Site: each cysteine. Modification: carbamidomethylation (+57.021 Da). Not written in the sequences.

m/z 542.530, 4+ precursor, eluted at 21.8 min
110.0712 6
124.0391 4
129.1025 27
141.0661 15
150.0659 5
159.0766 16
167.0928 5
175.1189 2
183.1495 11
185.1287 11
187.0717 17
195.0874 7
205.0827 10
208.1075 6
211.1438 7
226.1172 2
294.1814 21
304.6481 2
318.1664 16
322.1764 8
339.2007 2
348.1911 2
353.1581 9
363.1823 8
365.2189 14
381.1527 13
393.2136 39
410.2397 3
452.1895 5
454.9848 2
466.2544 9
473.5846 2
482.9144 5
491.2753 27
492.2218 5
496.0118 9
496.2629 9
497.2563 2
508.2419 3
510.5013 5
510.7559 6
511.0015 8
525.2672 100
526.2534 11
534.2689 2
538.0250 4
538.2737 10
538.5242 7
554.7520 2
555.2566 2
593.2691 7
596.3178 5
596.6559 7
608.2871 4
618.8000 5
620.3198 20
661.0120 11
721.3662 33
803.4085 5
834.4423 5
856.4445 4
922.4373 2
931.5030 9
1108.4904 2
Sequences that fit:
#1 GEGHARPQSGMKPLTEGMRK (probable)
Chemical formula: C89H151N31O28S2
Calculated mass: 2166.0786 Da
Explained intensity: 44%
Taxon: Homo sapiens
Assignments: y(4) 491.2753, y(5) 620.3198, y(6) 721.3662, y(7) 834.4423, y(8) 931.5030, y(8)^2+ 466.2544, y(16)^3+ 596.3178, y(18)^3+ 661.0120, y(18)^4+ 496.0118, b(2) 187.0717, b(4) 381.1527, b(5) 452.1895, b(6) 608.2871, b(6)^2+ 304.6481, b(11) 1108.4904, b(11)^2+ 554.7520, b(12)^2+ 618.8000, b(14)^3+ 482.9144, y(1)-H2O 129.1025, a(2) 159.0766, a(4) 353.1581, precursor-H2O^4+ 538.0250, precursor-NH3^4+ 538.2737, immonium H 110.0712, y(18)^4+ isotope 496.2629, precursor-NH3^4+ isotope 538.5242, b(11)^2+ isotope 555.2566, y(16)^3+ isotope 596.6559

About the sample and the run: Taxon: Homo sapiens. Fragmentation used: HCD.